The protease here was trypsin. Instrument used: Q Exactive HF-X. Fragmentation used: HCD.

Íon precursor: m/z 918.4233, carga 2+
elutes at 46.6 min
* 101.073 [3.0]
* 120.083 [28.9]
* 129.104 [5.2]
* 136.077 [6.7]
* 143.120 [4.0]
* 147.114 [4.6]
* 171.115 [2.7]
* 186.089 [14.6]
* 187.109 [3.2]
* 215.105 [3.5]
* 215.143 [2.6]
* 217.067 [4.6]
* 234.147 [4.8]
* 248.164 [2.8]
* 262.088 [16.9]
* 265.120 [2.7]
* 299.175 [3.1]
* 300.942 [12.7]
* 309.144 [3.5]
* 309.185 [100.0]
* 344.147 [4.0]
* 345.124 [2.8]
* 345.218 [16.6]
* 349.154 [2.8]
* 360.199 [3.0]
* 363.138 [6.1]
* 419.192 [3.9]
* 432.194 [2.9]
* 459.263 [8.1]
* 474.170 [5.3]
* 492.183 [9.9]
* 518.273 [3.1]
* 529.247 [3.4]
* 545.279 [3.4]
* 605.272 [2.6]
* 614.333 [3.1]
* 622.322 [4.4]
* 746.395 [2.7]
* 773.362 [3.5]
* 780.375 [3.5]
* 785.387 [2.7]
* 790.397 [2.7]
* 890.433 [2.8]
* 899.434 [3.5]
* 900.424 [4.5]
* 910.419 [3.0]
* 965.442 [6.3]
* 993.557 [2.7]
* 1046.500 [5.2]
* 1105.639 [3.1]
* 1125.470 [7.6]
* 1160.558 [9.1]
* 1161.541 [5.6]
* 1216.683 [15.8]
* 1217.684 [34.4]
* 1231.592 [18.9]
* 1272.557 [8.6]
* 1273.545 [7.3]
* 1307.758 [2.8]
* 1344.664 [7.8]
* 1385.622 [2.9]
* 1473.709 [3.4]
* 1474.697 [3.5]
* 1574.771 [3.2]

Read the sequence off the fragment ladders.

Precursor: m/z 918.4233; charge: 2+; neutral mass: 1834.832 Da.

y series read C-terminus first; origin at water plus a proton (19.018):
y1 147.114: +128.096 = K
y2 248.164: +101.050 = T
y3 345.218: +97.054 = P
y4 459.263: +114.045 = N
y5 622.322: +163.059 = Y
y6 785.387: +163.065 = Y
y7 899.434: +114.047 = N
y8 1046.500: +147.066 = F
y9 1160.558: +114.058 = N
y10 1231.592: +71.034 = A
y11 1344.664: +113.072 = L/I
y12 1473.709: +129.045 = E
y13 1574.771: +101.062 = T
Last y ion to whole peptide (MH+): 261.07 = maybe C(+57.02) + T, or M(+15.99) + N; order not shown

In the b series, reading runs from the N-terminus and begins at a proton (1.007):
b2 262.088: +261.081 = maybe C(+57.02) + T, or M(+15.99) + N; order not shown
b3 363.138: +101.050 = T
b4 492.183: +129.045 = E
b5 605.272: +113.089 = L/I

Together the steps give <261.081>TELANFNYYNPTK, with each open stretch written as its mass. Mass does not tell L from I, so L stands for either.

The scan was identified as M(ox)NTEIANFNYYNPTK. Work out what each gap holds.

261.081: M(ox)N, 261.078 by calculation
The whole peptide comes to 1834.820 Da, against 1834.832 measured.

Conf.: good, 90%
Assignments:
m/z 147.114: y1
m/z 248.164: y2
m/z 345.218: y3
m/z 459.263: y4
m/z 622.322: y5
m/z 785.387: y6
m/z 899.434: y7
m/z 1046.500: y8
m/z 1160.558: y9
m/z 1231.592: y10
m/z 1344.664: y11
m/z 1473.709: y12
m/z 1574.771: y13
m/z 262.088: b2
m/z 363.138: b3
m/z 492.183: b4
m/z 605.272: b5
m/z 129.104: y1-H2O
m/z 345.124: b3-H2O
m/z 474.170: b4-H2O
m/z 299.175: internal IAN
m/z 120.083: immonium F
m/z 136.077: immonium Y